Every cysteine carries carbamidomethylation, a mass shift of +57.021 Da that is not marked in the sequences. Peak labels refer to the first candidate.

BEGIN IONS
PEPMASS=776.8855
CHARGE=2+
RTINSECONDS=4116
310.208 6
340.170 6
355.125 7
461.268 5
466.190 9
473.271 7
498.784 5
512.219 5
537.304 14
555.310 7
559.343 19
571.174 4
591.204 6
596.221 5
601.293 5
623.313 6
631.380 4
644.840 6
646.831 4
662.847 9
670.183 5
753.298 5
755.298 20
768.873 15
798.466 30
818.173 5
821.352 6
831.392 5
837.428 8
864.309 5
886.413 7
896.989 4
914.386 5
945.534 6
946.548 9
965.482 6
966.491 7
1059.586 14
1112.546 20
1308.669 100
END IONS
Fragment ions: 559.343 [y5] | 798.466 [y8 +PAA] | 945.534 [y9 +F] | 473.271 [y9++] | 1059.586 [y10 +N] | 755.298 [b7] | 591.204 [b6-NH3] | 555.310 [int. PAALTT]
Likeliest peptide: SSGDFNFPAALTTPK, 0.90
Modified residues: none
Formula: C70H105N17O23
Explained intensity: 26%
Bond coverage: 4 of 14
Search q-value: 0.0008
Protein match: LOW QUALITY PROTEIN: apolipoprotein Bb, tandem duplicate 1 (apobb.1, A0A6P6RLQ1)
Protein positions: 1246-1260
Precursor neutral mass: 1551.756 Da
Order taken from the database: S1-F5, P8-A10, L11-K15

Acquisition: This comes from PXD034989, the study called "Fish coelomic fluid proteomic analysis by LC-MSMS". Digested with trypsin. The data come from timsTOF Pro.